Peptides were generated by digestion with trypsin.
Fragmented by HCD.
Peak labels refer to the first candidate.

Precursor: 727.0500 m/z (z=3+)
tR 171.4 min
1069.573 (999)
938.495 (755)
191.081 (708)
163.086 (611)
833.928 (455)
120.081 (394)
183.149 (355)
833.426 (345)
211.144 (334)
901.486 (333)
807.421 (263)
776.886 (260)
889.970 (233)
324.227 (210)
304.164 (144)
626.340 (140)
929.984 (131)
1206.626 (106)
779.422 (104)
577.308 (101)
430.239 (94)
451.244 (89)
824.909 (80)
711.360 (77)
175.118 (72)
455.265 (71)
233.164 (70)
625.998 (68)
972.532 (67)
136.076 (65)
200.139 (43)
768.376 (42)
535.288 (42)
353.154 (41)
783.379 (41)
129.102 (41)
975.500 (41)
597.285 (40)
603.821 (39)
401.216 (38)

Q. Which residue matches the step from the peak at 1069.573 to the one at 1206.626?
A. Delta = 137.053; match: histidine (H) (residue mass 137.059).

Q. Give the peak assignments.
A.
120.081  F immonium
163.086  a1
175.118  y1
183.149  int. LP-CO
191.081  b1
211.144  int. LP
304.164  b2
324.227  int. LPL
353.154  int. TNH
401.216  b3
430.239  y4
451.244  y8^2+
455.265  int. PLLM
535.288  y10^2+
577.308  y5
603.821  y11^2+
625.998  y17^3+
711.360  y13^2+
768.376  y14-NH3^2+
776.886  y14^2+
824.909  y15-NH3^2+
833.426  y15^2+
833.928  y15^2+ isotope
889.970  y16^2+
901.486  y8
929.984  y17-NH3^2+
938.495  y17^2+
1069.573  y10
1206.626  y11

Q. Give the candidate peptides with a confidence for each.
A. (carb)-FLPLLMTNHPAPNLFGTPR, probability 99%